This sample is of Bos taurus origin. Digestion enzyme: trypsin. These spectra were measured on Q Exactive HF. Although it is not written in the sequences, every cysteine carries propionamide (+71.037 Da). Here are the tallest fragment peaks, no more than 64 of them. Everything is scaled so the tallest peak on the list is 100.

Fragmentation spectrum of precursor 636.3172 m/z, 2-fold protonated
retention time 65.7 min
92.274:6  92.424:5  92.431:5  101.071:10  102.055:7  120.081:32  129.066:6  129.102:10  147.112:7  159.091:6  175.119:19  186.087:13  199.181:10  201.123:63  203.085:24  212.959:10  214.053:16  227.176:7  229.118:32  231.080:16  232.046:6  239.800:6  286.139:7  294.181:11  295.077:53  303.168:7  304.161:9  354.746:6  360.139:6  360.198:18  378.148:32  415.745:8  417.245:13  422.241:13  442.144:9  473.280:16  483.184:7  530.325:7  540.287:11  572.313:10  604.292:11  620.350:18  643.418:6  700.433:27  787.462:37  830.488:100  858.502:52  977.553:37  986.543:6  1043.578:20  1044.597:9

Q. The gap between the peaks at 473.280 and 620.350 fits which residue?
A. Gap of 147.070 observed, consistent with residue mass 147.068 for phenylalanine (F).

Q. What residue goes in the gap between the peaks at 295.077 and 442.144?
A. They sit 147.067 apart, and that matches phenylalanine (F) (residue mass 147.068).

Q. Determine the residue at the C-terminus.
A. Residue: arginine (R).

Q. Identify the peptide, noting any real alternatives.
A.
1) M[+15.9949]M[+15.9949]FPIFLGQR (0.99)

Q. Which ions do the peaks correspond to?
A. 830.488 = y7, 295.077 = b2, 977.553 = y8, 120.081 = imm. F, 378.148 = b3-CH4SO, 175.119 = y1, 360.198 = y3, 620.350 = y5, 473.280 = y4, 231.080 = b2-CH4SO, 101.071 = imm. Q, 442.144 = b3, 415.745 = y7++
Probable co-eluting peptide: DLGQASGLLLER, 2+, precursor 636.35. Ions: 229.118 = b2, 286.139 = b3, 304.161 = y2, 417.245 = y3, 530.325 = y4, 700.433 = y6, 787.462 = y7, 858.502 = y8, 1043.578 = y10